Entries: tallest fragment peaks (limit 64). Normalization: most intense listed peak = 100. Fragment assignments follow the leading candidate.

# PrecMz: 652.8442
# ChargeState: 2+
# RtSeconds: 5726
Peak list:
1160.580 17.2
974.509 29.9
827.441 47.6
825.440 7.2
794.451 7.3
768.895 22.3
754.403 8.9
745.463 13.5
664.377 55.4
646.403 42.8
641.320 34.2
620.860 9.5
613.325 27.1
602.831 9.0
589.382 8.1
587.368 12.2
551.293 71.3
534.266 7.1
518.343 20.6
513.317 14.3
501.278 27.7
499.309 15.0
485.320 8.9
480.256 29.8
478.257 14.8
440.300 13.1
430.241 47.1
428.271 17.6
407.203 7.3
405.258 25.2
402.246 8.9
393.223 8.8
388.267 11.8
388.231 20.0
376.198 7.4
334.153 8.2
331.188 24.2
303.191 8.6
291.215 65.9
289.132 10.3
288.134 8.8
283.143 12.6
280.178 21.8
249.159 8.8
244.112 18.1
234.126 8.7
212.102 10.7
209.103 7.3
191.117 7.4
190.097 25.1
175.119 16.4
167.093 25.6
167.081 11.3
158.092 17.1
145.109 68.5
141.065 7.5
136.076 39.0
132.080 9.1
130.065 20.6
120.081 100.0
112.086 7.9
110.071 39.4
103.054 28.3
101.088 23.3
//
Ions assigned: immonium R-NH3 at 112.086 | immonium F at 120.081 | immonium Y at 136.076 | intact tag at 145.109 | y1-NH3 at 158.092 | y1 at 175.119 | a1 at 303.191 | b1 at 331.188 | y3-NH3 at 376.198 | y3 at 393.223 | b2 at 478.257 | y4 at 480.256 | y5-NH3 at 534.266 | y5 at 551.293 | a3 at 613.325 | b3 at 641.320 | y6 at 664.377 | b4 at 754.403 | b5 at 825.440 | y7 at 827.441 | y8 at 974.509
Potential peptides:
#1 [iTRAQ4plex]-WFYIASAFR, almost certain
Monoisotopic mass: 1303.6835 Da
Matched intensity: 45%
Bond coverage: 7 of 8
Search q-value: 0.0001
Measured neutral mass: 1303.674 Da

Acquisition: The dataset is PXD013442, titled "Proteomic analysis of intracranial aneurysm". The biological source of the sample is Homo sapiens. The sample: material: brain vessel tissue; groups in itraq mix: control and three intracranial aneurysm subgroups (pooled). Peptides were generated by digestion with trypsin. Measured on LTQ Orbitrap (HCD).